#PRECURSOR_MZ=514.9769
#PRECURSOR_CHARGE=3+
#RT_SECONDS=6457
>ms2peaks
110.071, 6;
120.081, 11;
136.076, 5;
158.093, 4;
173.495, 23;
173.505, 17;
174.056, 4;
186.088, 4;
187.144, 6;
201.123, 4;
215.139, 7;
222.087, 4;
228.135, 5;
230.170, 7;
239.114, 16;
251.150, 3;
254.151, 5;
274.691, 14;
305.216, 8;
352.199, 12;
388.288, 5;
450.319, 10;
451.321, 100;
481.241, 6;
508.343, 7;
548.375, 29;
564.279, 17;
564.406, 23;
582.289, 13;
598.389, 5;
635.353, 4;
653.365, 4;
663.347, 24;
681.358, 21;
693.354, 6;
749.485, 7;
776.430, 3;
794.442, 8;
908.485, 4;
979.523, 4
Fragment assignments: y1 +K(tmtpro) at 451.32; y2 +L at 564.41; y4 +NA at 749.49; b2 +TH at 239.11; b3 +I at 352.20; b4 +E at 481.24; b5 +T at 582.29; b6 +V at 681.36; b7 +I at 794.44; b8 +N at 908.49; b9 +A at 979.52; b5-H2O at 564.28; b6-H2O at 663.35; b7-H2O at 776.43; a6 at 653.37; NA-CO internal at 158.09; NA internal at 186.09; TV internal at 201.12; IN internal at 228.14; HI internal at 251.15; imm H at 110.07; cleaved tag at 305.22
Call: THIETVINALK(tmtpro) [very strong]
Theoretical neutral mass: 1541.9102 Da
Mass error: -0.8 ppm
Intensity explained: 64%
Cleavages seen: 9 of 10
Neutral mass: 1541.909 Da
Order taken from the database: T1-H2

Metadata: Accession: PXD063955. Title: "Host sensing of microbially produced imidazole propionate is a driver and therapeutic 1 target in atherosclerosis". Origin (species): Mus musculus. Protease used: trypsin. Run on Orbitrap Fusion, fragmented with HCD.